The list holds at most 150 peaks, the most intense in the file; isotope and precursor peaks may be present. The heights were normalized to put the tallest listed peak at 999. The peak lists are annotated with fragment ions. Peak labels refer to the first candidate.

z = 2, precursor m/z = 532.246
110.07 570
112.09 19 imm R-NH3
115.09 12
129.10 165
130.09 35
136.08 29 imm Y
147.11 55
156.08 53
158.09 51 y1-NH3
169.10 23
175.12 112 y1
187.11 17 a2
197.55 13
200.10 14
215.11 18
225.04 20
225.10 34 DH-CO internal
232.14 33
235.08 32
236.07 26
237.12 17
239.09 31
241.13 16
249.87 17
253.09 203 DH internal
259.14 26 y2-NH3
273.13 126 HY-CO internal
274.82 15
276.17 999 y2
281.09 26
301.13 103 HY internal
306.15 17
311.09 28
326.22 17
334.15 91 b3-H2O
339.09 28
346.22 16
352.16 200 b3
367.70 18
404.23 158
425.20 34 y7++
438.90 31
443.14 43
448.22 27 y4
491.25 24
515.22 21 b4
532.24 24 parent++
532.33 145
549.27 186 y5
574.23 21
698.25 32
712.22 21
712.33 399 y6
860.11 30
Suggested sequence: VDHYTGDTR (confidence 99%)
PTMs: none; Chemical formula: C44H66N14O17; Monoisotopic mass: 1062.4730 Da; Backbone bonds with an ion: 6 of 8; From protein: Glycosyl hydrolase family 13 catalytic domain-containing protein (HMPREF9195_02376, A0AA87NNQ5); Location: 480-488; Precursor neutral mass: 1062.477 Da

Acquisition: Conditions of this sample: organism: Treponema sp. T19; material: cell pellet. Digestion enzyme: trypsin. Acquisition was done on Q Exactive.